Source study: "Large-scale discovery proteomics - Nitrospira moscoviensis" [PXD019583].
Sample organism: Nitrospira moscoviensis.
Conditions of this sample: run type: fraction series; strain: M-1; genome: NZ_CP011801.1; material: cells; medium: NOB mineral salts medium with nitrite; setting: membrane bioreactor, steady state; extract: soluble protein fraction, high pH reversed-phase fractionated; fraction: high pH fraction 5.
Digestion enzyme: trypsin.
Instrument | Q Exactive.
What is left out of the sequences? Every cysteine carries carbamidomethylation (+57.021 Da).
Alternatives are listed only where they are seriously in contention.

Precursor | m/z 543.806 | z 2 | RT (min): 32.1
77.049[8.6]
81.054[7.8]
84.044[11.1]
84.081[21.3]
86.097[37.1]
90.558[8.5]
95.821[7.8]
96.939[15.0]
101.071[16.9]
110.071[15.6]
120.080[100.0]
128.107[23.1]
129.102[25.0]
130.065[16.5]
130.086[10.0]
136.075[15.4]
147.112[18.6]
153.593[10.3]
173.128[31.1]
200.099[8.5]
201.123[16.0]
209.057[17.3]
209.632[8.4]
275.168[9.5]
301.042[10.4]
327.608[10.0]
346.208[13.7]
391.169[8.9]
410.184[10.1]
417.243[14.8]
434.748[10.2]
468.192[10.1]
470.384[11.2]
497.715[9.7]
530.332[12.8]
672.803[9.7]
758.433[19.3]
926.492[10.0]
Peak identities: 147.112 y1 +K; 275.168 y3 +GA; 346.208 y4 +A; 417.243 y5 +A; 530.332 y6 +L; 758.433 y8 +DL; 201.123 b2 +VT; 129.102 y1-H2O; 130.086 y1-NH3; 434.748 y9-H2O²⁺; 173.128 a2; 84.044 Q-NH3 immonium; 84.081 K-NH3 immonium; 86.097 L/I immonium; 101.071 Q immonium
Best hit: VTQDLLAAGAK (90%)
Chemical formula: C47H83N13O16; Share of listed intensity explained: 43%; Cleavages seen: 7 of 10; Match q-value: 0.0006; Protein match: DUF5667 domain-containing protein (NITMOv2_1023, A0A0K2G948); Species: Nitrospira moscoviensis